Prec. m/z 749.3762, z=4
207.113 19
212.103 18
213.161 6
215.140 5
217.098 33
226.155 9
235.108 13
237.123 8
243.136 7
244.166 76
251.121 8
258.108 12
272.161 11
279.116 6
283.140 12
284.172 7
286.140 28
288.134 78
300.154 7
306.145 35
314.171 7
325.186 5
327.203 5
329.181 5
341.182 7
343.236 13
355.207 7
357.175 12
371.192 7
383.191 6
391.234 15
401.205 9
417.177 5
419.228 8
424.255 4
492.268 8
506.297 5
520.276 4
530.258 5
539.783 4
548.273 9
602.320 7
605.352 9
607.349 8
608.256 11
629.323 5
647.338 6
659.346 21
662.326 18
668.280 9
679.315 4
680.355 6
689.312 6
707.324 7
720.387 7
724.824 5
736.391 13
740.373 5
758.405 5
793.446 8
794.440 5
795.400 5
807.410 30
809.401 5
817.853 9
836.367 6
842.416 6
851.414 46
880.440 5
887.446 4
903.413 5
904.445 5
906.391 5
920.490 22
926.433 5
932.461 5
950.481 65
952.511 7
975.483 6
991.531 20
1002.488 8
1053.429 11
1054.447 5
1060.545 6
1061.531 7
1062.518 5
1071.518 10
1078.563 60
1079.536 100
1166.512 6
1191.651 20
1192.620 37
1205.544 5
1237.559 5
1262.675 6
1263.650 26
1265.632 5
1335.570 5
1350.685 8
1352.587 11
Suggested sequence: VADALT[Dehydrated]NAVAHVDDM[Oxidation]PNALSALSDLHAHK [55%]; VADALTNAVAHVD[Dehydrated]DM[Oxidation]PNALSALSDLHAHK [10%]; VADALTNAVAHVDD[Dehydrated]M[Oxidation]PNALSALSDLHAHK [10%]
Observed mass: 2993.476 Da
What each peak is for the leading candidate:
1079.54	y20²⁺
1078.56	y10
807.41	y7
286.14	b3
920.49	y8
991.53	y9
1191.65	y11
357.18	b4
258.11	internal ADA
283.14	internal PNA
272.16	internal ALS
605.35	y5
492.27	y4
1002.49	b20²⁺
284.17	y2
355.21	y3
371.19	internal ADAL
300.15	internal DAL
1061.53	y10-NH3
720.39	y6
680.36	y13-NH3²⁺
1262.68	y12
842.42	y24³⁺
1060.55	y10-H2O
975.48	y18²⁺
383.19	internal DALT[Dehydrated]
329.18	a4
904.45	b27³⁺
679.32	b14-NH3²⁺
539.78	y10²⁺

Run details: The biological material was derived from Homo sapiens. Sample details: material: wound fluid; clinical group: fingertip amputation wound; treatment: silicone finger cap. The digestion used trypsin. Data acquired on Q Exactive HF.